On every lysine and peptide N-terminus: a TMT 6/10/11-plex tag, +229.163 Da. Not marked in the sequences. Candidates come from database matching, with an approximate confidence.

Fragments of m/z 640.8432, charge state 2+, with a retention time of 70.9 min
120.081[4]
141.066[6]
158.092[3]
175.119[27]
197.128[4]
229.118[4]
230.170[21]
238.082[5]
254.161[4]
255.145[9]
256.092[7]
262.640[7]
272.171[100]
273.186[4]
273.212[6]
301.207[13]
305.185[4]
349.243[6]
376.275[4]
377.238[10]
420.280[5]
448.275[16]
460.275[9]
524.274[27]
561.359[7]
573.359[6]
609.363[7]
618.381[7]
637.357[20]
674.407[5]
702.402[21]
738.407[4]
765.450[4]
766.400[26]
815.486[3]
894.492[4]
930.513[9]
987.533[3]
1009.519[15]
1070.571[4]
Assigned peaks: 175.119 = y1 +R | 272.171 = y2 +P | 301.207 = b1 +A | 448.275 = b2 +F | 561.359 = b3 +L | 618.381 = b4 +G | 765.450 = b5 +F | 894.492 = b6 +E | 1009.519 = b7 +D | 158.092 = y1-NH3 | 254.161 = y2-H2O | 255.145 = y2-NH3 | 273.212 = a1 | 420.280 = a2 | 120.081 = immonium F | 230.170 = whole tag
Match: AFLGFEDPR, 0.99
Mods: only the fixed ones
Formula: C57[13C]4H90N13[15N]O16
Theoretical neutral mass: 1279.6764 Da
Mass error: -3.5 ppm
Share of listed intensity explained: 54%
Cleavages seen: 8 of 8
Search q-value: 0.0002
Source protein: Plectin (PLEC, A0A9L0RSR0)
Stretches of unproven order: none

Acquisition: The sample material stems from Equus caballus. The study asks which molecular changes drive myofibrillar myopathy (MFM) in Warmblood horses. Gluteus medius biopsies from 5 MFM and 4 control Warmblood horses were profiled by TMT10 quantitative proteomics alongside a separate mRNA-seq dataset. The protein sample was treated with trypsin for digestion. Tandem mass spectra were obtained on Q Exactive HF.